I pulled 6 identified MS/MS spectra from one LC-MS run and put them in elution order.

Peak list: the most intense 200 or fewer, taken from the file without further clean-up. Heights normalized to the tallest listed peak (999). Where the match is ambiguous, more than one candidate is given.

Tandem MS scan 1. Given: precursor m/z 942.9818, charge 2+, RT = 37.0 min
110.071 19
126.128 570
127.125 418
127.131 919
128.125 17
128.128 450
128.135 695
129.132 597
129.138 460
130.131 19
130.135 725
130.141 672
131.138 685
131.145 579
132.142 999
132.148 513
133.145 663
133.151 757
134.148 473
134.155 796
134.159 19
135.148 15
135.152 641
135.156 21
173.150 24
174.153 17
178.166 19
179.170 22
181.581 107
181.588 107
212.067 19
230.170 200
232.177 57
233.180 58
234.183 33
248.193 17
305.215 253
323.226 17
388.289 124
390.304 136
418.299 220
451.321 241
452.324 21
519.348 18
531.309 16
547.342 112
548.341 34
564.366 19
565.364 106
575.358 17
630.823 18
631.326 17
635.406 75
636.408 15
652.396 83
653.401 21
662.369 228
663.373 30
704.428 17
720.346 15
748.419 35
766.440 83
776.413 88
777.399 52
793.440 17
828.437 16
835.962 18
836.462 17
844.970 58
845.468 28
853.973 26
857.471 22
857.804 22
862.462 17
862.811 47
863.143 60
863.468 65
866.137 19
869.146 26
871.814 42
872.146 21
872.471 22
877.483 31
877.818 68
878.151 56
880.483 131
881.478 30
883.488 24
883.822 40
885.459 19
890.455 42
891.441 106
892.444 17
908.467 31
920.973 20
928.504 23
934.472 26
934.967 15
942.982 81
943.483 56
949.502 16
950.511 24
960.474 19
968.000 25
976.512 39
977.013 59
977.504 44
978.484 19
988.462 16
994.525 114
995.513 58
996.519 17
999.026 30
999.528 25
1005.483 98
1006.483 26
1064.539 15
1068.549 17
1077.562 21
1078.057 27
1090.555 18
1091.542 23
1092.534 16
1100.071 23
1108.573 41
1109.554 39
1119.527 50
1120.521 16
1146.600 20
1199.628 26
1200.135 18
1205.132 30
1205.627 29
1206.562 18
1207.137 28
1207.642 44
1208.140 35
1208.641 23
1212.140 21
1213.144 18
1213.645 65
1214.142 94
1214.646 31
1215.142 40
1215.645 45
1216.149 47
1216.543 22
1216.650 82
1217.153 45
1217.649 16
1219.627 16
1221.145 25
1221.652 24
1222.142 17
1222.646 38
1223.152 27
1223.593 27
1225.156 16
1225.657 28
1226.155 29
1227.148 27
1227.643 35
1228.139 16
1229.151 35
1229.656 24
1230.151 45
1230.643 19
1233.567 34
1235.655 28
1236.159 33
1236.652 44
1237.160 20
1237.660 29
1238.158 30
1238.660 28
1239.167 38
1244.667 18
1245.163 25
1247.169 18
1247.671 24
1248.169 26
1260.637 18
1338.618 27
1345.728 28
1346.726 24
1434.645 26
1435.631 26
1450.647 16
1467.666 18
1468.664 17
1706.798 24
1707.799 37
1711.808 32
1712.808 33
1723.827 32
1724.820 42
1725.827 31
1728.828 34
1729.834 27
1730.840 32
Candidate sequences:
#1 (tmtpro)-LEDNNN(deam)NNSNK(tmtpro) (0.85)
#2 (tmtpro)-LEDNN(deam)NNNSNK(tmtpro) (0.10)
#3 (tmtpro)-LEDN(deam)NNNNSNK(tmtpro) (0.05)
Calculated mass: 1883.9470 Da; Precursor error: +1.1 ppm; Cleavages seen: 10 of 10
Fragment ions for the leading candidate: 126.128 = reporter ion; 127.125 = reporter ion; 127.131 = reporter ion; 128.125 = reporter ion; 128.128 = reporter ion; 128.135 = reporter ion; 129.132 = reporter ion; 129.138 = reporter ion; 130.131 = reporter ion; 130.135 = reporter ion; 130.141 = reporter ion; 131.138 = reporter ion; 131.145 = reporter ion; 132.142 = reporter ion; 132.148 = reporter ion; 133.145 = reporter ion; 133.151 = reporter ion; 134.148 = reporter ion; 134.155 = reporter ion; 134.159 = reporter ion; 135.148 = reporter ion; 135.152 = reporter ion; 135.156 = reporter ion; 305.215 = intact tag; 390.304 = a1; 418.299 = b1; 451.321 = y1; 452.324 = y1 isotope; 519.348 = a2; 547.342 = b2; 548.341 = b2 isotope; 565.364 = y2; 652.396 = y3; 653.401 = y3 isotope; 662.369 = b3; 663.373 = b3 isotope; 748.419 = a4; 766.440 = y4; 776.413 = b4; 862.462 = a5; 880.483 = y5; 881.478 = y5 isotope; 890.455 = b5; 934.472 = precursor-NH3(2+); 934.967 = precursor-NH3(2+) isotope; 942.982 = precursor(2+); 943.483 = precursor(2+) isotope; 978.484 = y6-NH3; 988.462 = b6-NH3; 995.513 = y6; 996.519 = y6 isotope; 1005.483 = b6; 1006.483 = b6 isotope; 1091.542 = y7-H2O; 1109.554 = y7; 1119.527 = b7; 1120.521 = b7 isotope; 1206.562 = y8-NH3; 1216.543 = b8-NH3; 1223.593 = y8; 1233.567 = b8; 1338.618 = y9; 1434.645 = b10; 1450.647 = y10-NH3; 1467.666 = y10; 1468.664 = y10 isotope

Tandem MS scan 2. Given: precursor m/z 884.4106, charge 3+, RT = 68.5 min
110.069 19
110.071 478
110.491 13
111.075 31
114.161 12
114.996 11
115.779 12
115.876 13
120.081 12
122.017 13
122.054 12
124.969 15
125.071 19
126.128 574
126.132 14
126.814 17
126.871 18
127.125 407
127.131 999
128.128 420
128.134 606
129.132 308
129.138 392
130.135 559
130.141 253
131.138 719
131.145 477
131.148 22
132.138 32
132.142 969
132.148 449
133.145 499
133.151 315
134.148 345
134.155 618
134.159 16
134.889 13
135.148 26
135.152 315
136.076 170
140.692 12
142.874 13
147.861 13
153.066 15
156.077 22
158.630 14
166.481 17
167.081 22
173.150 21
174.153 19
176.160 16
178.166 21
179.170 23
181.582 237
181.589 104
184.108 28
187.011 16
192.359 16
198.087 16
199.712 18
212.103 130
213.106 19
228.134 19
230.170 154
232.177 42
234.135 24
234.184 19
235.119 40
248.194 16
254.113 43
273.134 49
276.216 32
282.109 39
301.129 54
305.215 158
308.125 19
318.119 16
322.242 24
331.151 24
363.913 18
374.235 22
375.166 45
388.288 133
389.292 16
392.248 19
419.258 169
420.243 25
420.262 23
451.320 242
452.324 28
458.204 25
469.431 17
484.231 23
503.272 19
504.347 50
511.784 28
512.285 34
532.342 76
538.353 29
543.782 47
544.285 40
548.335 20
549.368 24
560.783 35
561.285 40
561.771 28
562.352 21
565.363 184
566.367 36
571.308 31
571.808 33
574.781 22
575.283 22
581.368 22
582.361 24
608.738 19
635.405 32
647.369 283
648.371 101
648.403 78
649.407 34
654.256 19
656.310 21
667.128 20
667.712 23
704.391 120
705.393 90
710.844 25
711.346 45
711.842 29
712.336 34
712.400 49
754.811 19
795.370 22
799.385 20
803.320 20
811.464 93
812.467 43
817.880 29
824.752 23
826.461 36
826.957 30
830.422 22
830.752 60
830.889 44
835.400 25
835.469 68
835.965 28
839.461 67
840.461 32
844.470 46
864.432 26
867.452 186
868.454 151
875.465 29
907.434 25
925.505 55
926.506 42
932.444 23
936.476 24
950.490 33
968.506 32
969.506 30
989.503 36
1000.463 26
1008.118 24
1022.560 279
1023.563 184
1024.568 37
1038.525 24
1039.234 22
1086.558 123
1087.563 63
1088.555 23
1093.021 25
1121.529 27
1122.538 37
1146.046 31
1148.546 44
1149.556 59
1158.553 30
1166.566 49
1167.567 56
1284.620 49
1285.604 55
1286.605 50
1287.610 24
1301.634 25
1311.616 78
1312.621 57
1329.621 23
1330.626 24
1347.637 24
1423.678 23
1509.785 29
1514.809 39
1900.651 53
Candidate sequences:
#1 (tmtpro)-NIDGYTS(ph)EYHPNYM(ox)NK(tmtpro) at M+1 (0.90)
Calculated mass: 2649.2068 Da; Cleavages seen: 12 of 15
Fragment ions: 110.071 = imm H; 111.075 = imm H isotope; 126.128 = reporter ion; 126.132 = reporter ion; 127.125 = reporter ion; 127.131 = reporter ion; 128.128 = reporter ion; 128.134 = reporter ion; 129.132 = reporter ion; 129.138 = reporter ion; 130.135 = reporter ion; 130.141 = reporter ion; 131.138 = reporter ion; 131.145 = reporter ion; 131.148 = reporter ion; 132.138 = reporter ion; 132.142 = reporter ion; 132.148 = reporter ion; 133.145 = reporter ion; 133.151 = reporter ion; 134.148 = reporter ion; 134.155 = reporter ion; 134.159 = reporter ion; 135.148 = reporter ion; 135.152 = reporter ion; 136.076 = imm Y; 305.215 = intact tag; 375.166 = int. PNY; 419.258 = b1; 420.262 = b1 isotope; 451.320 = y1; 452.324 = y1 isotope; 504.347 = a2; 511.784 = y6-CH4SO(2+); 512.285 = y6-CH4SO(2+) isotope; 532.342 = b2; 543.782 = y6(2+); 544.285 = y6(2+) isotope; 548.335 = y2-NH3; 565.363 = y2; 566.367 = y2 isotope; 647.369 = b3; 648.371 = b3 isotope; 648.403 = y3-CH4SO; 649.407 = y3-CH4SO isotope; 704.391 = b4; 705.393 = b4 isotope; 712.400 = y3; 811.464 = y4-CH4SO; 812.467 = y4-CH4SO isotope; 839.461 = a5; 840.461 = a5 isotope; 867.452 = b5; 868.454 = b5 isotope; 875.465 = y4; 925.505 = y5-CH4SO; 926.506 = y5-CH4SO isotope; 950.490 = b6-H2O; 968.506 = b6; 969.506 = b6 isotope; 989.503 = y5; 1022.560 = y6-CH4SO; 1023.563 = y6-CH4SO isotope; 1024.568 = y6-CH4SO 2nd isotope; 1086.558 = y6; 1087.563 = y6 isotope; 1166.566 = b8-H3PO4; 1167.567 = b8-H3PO4 isotope; 1329.621 = b9-H3PO4; 1330.626 = b9-H3PO4 isotope

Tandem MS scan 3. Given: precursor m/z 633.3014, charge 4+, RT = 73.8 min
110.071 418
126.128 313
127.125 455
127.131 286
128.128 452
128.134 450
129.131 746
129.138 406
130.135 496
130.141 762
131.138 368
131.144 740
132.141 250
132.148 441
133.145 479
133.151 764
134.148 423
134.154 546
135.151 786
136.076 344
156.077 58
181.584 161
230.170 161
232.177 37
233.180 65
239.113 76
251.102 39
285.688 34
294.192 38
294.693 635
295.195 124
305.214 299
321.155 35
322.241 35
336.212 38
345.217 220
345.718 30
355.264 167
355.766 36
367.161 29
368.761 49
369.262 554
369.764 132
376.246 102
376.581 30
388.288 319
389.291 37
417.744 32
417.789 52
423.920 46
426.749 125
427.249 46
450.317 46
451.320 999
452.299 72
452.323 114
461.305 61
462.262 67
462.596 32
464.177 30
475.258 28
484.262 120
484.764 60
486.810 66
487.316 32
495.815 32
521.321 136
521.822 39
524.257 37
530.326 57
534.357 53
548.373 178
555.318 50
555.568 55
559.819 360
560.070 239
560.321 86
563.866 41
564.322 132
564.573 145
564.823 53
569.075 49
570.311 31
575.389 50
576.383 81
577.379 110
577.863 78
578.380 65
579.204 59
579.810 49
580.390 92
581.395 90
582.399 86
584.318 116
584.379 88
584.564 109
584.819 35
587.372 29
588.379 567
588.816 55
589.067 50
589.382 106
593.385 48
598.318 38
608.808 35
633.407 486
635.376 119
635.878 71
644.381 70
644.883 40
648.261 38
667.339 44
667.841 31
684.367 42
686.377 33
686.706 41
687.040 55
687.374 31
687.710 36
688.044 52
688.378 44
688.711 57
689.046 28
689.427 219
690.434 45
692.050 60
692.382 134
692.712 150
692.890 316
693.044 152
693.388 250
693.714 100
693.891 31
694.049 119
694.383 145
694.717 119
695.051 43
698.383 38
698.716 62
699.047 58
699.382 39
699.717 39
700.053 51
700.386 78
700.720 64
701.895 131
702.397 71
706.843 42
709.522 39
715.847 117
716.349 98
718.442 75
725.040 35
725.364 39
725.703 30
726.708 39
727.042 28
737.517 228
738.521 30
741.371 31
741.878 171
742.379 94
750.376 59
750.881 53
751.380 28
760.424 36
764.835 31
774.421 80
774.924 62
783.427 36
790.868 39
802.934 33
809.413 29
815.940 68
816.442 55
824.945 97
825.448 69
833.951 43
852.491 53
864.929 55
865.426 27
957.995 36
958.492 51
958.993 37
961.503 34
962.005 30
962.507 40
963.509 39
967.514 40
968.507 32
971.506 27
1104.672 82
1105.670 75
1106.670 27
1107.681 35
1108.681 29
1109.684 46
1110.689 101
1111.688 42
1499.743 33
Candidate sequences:
#1 (tmtpro)-K(tmtpro)PS(ph)S(ph)S(ph)LDDYTHK(tmtpro) (0.98)
Calculated mass: 2529.1776 Da; Precursor error: -0.5 ppm; Cleavages seen: 8 of 11
Fragment ions: 110.071 = imm H; 126.128 = reporter ion; 127.125 = reporter ion; 127.131 = reporter ion; 128.128 = reporter ion; 128.134 = reporter ion; 129.131 = reporter ion; 129.138 = reporter ion; 130.135 = reporter ion; 130.141 = reporter ion; 131.138 = reporter ion; 131.144 = reporter ion; 132.141 = reporter ion; 132.148 = reporter ion; 133.145 = reporter ion; 133.151 = reporter ion; 134.148 = reporter ion; 134.154 = reporter ion; 135.151 = reporter ion; 136.076 = imm Y; 239.113 = int. TH; 294.693 = y2(2+); 295.195 = y2(2+) isotope; 305.214 = intact tag; 336.212 = y3-H2O(2+); 345.217 = y3(2+); 345.718 = y3(2+) isotope; 369.262 = b1(2+); 369.764 = b1(2+) isotope; 417.744 = y4-H2O(2+); 417.789 = b2(2+); 426.749 = y4(2+); 427.249 = y4(2+) isotope; 451.320 = y1; 452.299 = b3-H3PO4(2+); 452.323 = y1 isotope; 475.258 = y5-H2O(2+); 484.262 = y5(2+); 484.764 = y5(2+) isotope; 588.379 = y2; 589.382 = y2 isotope; 598.318 = y7(2+); 608.808 = precursor-H3PO4(4+); 689.427 = y3; 690.434 = y3 isotope; 709.522 = a1; 737.517 = b1; 738.521 = b1 isotope; 790.868 = b8-H3PO4(2+); 852.491 = y4; 967.514 = y5

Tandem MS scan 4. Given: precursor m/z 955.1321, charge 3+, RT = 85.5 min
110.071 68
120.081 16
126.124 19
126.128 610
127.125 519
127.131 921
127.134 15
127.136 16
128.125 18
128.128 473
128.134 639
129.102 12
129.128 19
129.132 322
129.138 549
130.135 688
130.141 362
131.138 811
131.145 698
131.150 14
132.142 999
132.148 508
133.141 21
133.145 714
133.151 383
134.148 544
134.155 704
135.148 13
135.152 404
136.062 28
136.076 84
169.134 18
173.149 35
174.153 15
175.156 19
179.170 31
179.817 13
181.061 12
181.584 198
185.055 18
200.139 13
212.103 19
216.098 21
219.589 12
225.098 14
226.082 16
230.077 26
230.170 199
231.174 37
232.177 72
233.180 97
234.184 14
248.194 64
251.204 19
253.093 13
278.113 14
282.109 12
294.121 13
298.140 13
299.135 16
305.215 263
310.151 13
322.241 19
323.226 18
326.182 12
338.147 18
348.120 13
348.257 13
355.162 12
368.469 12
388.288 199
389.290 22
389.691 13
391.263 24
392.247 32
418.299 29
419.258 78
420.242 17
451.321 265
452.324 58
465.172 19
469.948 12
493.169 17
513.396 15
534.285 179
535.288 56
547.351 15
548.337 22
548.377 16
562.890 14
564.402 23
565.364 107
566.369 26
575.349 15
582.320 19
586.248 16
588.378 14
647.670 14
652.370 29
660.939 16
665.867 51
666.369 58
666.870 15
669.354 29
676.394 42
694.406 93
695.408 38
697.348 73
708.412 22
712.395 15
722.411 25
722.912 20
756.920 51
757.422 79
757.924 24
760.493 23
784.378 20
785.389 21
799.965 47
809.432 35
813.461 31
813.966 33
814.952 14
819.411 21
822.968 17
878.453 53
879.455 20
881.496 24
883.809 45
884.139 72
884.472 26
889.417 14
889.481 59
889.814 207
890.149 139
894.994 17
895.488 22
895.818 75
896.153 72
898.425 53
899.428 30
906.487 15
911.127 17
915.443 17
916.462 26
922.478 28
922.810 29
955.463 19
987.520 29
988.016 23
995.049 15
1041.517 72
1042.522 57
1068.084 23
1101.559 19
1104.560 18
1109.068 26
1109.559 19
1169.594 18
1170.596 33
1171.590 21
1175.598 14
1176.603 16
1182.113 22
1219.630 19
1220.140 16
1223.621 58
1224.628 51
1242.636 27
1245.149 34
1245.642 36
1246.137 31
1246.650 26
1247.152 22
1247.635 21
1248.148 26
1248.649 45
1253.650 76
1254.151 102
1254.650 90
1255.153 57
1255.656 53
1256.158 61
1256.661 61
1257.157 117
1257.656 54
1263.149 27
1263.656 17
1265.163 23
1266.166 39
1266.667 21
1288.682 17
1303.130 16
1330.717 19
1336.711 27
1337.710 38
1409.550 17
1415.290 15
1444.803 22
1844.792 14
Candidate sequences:
#1 (tmtpro)-NDYSNK(tmtpro)IS(ph)IYS(ph)DENK(tmtpro) at M+1 (0.99)
Calculated mass: 2861.3707 Da; Cleavages seen: 11 of 14
Fragment ions: 126.124 = reporter ion; 126.128 = reporter ion; 127.125 = reporter ion; 127.131 = reporter ion; 127.134 = reporter ion; 127.136 = reporter ion; 128.125 = reporter ion; 128.128 = reporter ion; 128.134 = reporter ion; 129.128 = reporter ion; 129.132 = reporter ion; 129.138 = reporter ion; 130.135 = reporter ion; 130.141 = reporter ion; 131.138 = reporter ion; 131.145 = reporter ion; 131.150 = reporter ion; 132.142 = reporter ion; 132.148 = reporter ion; 133.141 = reporter ion; 133.145 = reporter ion; 133.151 = reporter ion; 134.148 = reporter ion; 134.155 = reporter ion; 135.148 = reporter ion; 135.152 = reporter ion; 136.076 = imm Y; 305.215 = intact tag; 391.263 = a1; 419.258 = b1; 451.321 = y1; 452.324 = y1 isotope; 534.285 = b2; 535.288 = b2 isotope; 547.351 = y2-H2O; 548.337 = y2-NH3; 565.364 = y2; 566.369 = y2 isotope; 665.867 = b6(2+); 666.369 = b6(2+) isotope; 666.870 = b6(2+) 2nd isotope; 669.354 = a3; 676.394 = y3-H2O; 694.406 = y3; 695.408 = y3 isotope; 697.348 = b3; 722.411 = b7(2+); 722.912 = b7(2+) isotope; 756.920 = b8-H3PO4(2+); 757.422 = b8-H3PO4(2+) isotope; 757.924 = b8-H3PO4(2+) 2nd isotope; 784.378 = b4; 785.389 = b4 isotope; 809.432 = y4; 813.461 = b9-H3PO4(2+); 813.966 = b9-H3PO4(2+) isotope; 878.453 = y5-H3PO4; 879.455 = y5-H3PO4 isotope; 894.994 = b10-H3PO4(2+); 895.488 = b10-H3PO4(2+) isotope; 898.425 = b5; 899.428 = b5 isotope; 1041.517 = y6-H3PO4; 1042.522 = y6-H3PO4 isotope; 1330.717 = b6

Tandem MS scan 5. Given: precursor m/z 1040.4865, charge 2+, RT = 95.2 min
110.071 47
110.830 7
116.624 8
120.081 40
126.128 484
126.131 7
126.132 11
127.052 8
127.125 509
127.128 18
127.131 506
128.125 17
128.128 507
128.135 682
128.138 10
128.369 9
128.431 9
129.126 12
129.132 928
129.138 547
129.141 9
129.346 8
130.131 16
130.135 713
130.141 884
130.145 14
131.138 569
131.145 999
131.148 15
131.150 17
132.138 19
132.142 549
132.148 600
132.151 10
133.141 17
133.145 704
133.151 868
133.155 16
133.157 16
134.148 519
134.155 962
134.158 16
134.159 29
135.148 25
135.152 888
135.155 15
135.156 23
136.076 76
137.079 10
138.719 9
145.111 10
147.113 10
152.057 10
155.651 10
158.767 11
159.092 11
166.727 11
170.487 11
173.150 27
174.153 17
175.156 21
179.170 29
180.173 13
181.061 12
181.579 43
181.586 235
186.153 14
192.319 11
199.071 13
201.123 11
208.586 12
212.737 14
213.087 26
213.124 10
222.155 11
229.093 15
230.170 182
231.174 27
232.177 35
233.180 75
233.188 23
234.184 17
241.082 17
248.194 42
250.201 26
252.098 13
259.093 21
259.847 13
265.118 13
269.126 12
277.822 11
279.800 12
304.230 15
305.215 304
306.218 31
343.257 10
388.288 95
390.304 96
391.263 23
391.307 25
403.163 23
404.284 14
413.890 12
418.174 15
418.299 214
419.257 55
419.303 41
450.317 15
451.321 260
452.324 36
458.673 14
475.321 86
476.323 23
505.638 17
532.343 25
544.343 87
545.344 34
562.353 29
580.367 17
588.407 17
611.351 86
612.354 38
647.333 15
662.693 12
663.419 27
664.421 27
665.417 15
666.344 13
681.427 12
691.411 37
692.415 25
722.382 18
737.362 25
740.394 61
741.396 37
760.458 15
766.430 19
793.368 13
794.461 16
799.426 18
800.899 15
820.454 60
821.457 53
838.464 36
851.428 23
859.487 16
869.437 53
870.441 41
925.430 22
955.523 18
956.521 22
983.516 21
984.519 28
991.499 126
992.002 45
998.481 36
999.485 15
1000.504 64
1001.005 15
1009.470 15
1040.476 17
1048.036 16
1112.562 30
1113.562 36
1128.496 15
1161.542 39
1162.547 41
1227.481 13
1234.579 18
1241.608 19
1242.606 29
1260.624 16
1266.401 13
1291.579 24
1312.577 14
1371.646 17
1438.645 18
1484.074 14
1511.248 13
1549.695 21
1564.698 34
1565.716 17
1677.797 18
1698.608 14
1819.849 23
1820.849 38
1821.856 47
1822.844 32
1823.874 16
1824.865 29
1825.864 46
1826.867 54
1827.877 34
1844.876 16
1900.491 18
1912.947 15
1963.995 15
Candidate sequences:
#1 (tmtpro)-LGS(ph)FEYEEEC(cam)K(tmtpro) at M+1 (0.99)
Calculated mass: 2077.9565 Da; Cleavages seen: 8 of 10
Fragment ions: 120.081 = imm F; 126.128 = reporter ion; 126.131 = reporter ion; 126.132 = reporter ion; 127.125 = reporter ion; 127.128 = reporter ion; 127.131 = reporter ion; 128.125 = reporter ion; 128.128 = reporter ion; 128.135 = reporter ion; 128.138 = reporter ion; 129.126 = reporter ion; 129.132 = reporter ion; 129.138 = reporter ion; 129.141 = reporter ion; 130.131 = reporter ion; 130.135 = reporter ion; 130.141 = reporter ion; 130.145 = reporter ion; 131.138 = reporter ion; 131.145 = reporter ion; 131.148 = reporter ion; 131.150 = reporter ion; 132.138 = reporter ion; 132.142 = reporter ion; 132.148 = reporter ion; 132.151 = reporter ion; 133.141 = reporter ion; 133.145 = reporter ion; 133.151 = reporter ion; 133.155 = reporter ion; 133.157 = reporter ion; 134.148 = reporter ion; 134.155 = reporter ion; 134.158 = reporter ion; 134.159 = reporter ion; 135.148 = reporter ion; 135.152 = reporter ion; 135.155 = reporter ion; 135.156 = reporter ion; 136.076 = imm Y; 137.079 = imm Y isotope; 305.215 = intact tag; 306.218 = intact tag isotope; 390.304 = a1; 391.307 = a1 isotope; 418.299 = b1; 419.303 = b1 isotope; 451.321 = y1; 452.324 = y1 isotope; 475.321 = b2; 476.323 = b2 isotope; 544.343 = b3-H3PO4; 545.344 = b3-H3PO4 isotope; 611.351 = y2; 612.354 = y2 isotope; 691.411 = b4-H3PO4; 692.415 = b4-H3PO4 isotope; 722.382 = y3-H2O; 740.394 = y3; 741.396 = y3 isotope; 820.454 = b5-H3PO4; 821.457 = b5-H3PO4 isotope; 851.428 = y4-H2O; 869.437 = y4; 870.441 = y4 isotope; 983.516 = b6-H3PO4; 984.519 = b6-H3PO4 isotope; 998.481 = y5; 999.485 = y5 isotope; 1112.562 = b7-H3PO4; 1113.562 = b7-H3PO4 isotope; 1161.542 = y6; 1162.547 = y6 isotope; 1241.608 = b8-H3PO4; 1242.606 = b8-H3PO4 isotope

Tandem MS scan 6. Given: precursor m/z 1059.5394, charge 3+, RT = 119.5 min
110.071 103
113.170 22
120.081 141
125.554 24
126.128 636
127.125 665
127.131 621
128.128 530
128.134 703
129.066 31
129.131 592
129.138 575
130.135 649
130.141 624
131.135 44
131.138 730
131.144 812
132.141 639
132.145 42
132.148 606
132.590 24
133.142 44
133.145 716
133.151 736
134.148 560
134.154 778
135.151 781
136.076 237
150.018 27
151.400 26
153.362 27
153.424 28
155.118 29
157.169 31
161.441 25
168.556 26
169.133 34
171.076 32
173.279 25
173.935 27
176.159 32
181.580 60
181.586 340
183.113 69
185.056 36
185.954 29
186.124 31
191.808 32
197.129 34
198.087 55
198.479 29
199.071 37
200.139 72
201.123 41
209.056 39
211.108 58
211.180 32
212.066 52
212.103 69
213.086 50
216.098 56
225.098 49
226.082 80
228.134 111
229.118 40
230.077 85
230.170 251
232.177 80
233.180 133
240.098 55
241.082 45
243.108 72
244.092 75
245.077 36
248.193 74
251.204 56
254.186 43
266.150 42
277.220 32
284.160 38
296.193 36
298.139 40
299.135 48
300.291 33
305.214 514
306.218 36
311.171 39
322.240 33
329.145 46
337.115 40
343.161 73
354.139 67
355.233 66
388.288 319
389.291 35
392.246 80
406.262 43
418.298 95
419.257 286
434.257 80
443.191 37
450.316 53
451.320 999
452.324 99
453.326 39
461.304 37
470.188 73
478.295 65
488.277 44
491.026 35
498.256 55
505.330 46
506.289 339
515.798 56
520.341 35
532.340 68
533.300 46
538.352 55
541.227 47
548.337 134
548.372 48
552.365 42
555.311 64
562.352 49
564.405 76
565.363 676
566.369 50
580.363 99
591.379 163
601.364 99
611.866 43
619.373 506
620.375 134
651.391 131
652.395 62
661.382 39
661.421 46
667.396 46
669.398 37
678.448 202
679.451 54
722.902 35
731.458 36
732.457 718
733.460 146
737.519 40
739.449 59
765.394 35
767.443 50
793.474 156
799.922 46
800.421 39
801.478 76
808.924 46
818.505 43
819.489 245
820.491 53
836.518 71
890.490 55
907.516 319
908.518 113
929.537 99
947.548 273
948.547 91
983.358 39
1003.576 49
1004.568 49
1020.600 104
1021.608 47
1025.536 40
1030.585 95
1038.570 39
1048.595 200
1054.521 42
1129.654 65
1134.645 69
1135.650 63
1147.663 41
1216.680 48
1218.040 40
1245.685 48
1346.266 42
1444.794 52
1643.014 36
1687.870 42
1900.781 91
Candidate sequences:
#1 (tmtpro)-NSILSQTVS(ph)LN(deam)GDAEQNINDINK(tmtpro) (0.90)
Calculated mass: 3175.5895 Da; Precursor error: +2.2 ppm; Cleavages seen: 15 of 22
Fragment ions: 126.128 = reporter ion; 127.125 = reporter ion; 127.131 = reporter ion; 128.128 = reporter ion; 128.134 = reporter ion; 129.131 = reporter ion; 129.138 = reporter ion; 130.135 = reporter ion; 130.141 = reporter ion; 131.135 = reporter ion; 131.138 = reporter ion; 131.144 = reporter ion; 132.141 = reporter ion; 132.145 = reporter ion; 132.148 = reporter ion; 133.142 = reporter ion; 133.145 = reporter ion; 133.151 = reporter ion; 134.148 = reporter ion; 134.154 = reporter ion; 135.151 = reporter ion; 183.113 = int. SI-H2O; 198.087 = int. SQ-H2O; 200.139 = int. NI-CO; 201.123 = int. SI; 216.098 = int. SQ; 228.134 = int. NI; 229.118 = int. LN(deam); 230.077 = int. ND; 243.108 = int. QN; 244.092 = int. GDA; 305.214 = intact tag; 306.218 = intact tag isotope; 329.145 = int. AEQ; 343.161 = int. IND; 419.257 = b1; 443.191 = int. AEQN; 451.320 = y1; 452.324 = y1 isotope; 453.326 = y1 2nd isotope; 478.295 = a2; 488.277 = b2-H2O; 506.289 = b2; 548.337 = y2-NH3; 565.363 = y2; 566.369 = y2 isotope; 591.379 = a3; 601.364 = b3-H2O; 619.373 = b3; 620.375 = b3 isotope; 661.421 = y3-NH3; 678.448 = y3; 679.451 = y3 isotope; 732.457 = b4; 733.460 = b4 isotope; 793.474 = y4; 801.478 = b5-H2O; 819.489 = b5; 820.491 = b5 isotope; 890.490 = y5-NH3; 907.516 = y5; 908.518 = y5 isotope; 929.537 = b6-H2O; 947.548 = b6; 948.547 = b6 isotope; 1003.576 = y6-NH3; 1020.600 = y6; 1021.608 = y6 isotope; 1030.585 = b7-H2O; 1048.595 = b7; 1129.654 = b8-H2O; 1134.645 = y7; 1135.650 = y7 isotope; 1147.663 = b8; 1216.680 = b9-H3PO4; 1245.685 = y8-NH3; 1444.794 = b11-H3PO4; 1687.870 = b14-H3PO4

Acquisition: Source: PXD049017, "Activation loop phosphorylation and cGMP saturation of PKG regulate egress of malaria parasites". This sample is of Plasmodium falciparum 3D7 origin. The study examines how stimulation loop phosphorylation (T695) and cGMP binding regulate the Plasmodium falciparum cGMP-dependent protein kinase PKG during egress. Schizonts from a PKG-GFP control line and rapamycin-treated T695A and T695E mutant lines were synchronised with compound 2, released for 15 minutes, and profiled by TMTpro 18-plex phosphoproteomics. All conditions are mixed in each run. The sample: strain: 3D7; material: schizonts; treatment: compound 2 for 2 h then washout for 15 min; extract: phosphopeptides (SMOAC TiO2 and Fe-NTA), high pH reversed-phase fraction; tmt mix: PKG-GFP control, pkg T695A and pkg T695E lines (rapamycin treated), 3 biological x 2 technical replicates; fraction: 4. Protease for the digest: trypsin. Instrument: Orbitrap Eclipse; fragmentation: HCD.